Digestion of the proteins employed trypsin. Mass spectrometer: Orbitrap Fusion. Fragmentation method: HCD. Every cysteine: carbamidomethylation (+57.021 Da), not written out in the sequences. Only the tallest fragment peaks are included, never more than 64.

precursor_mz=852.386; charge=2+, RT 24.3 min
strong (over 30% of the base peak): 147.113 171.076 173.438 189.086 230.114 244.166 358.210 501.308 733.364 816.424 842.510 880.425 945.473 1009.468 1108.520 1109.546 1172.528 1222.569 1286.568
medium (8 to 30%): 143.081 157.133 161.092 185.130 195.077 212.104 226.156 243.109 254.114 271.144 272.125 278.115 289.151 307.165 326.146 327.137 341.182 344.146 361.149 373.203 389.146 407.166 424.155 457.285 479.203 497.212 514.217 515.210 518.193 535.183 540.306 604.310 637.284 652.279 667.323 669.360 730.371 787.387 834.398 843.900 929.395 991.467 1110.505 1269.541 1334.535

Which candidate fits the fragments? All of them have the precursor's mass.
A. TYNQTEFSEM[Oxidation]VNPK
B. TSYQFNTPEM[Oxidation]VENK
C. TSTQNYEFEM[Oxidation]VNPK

Candidate C: TSTQNYEFEM[Oxidation]VNPK.

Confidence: very strong
Peak annotations: 147.11 -> y1, 161.09 -> a2, 171.08 -> b2-18, 189.09 -> b2, 212.10 -> NP internal, 226.16 -> y2-18, 230.11 -> TQ internal, 243.11 -> QN internal, 244.17 -> y2, 272.13 -> b3-18, 278.12 -> NY internal, 341.18 -> y3-17, 358.21 -> y3, 424.16 -> FEM[Oxidation] internal, 457.29 -> y4, 514.22 -> b5-18, 515.21 -> b5-17, 604.31 -> y5, 669.36 -> y6-64, 733.36 -> y6, 816.42 -> y7-64, 880.43 -> y7, 945.47 -> y8-64, 991.47 -> y8-18, 1009.47 -> y8, 1172.53 -> y9, 1222.57 -> y10-64, 1269.54 -> y10-17, 1286.57 -> y10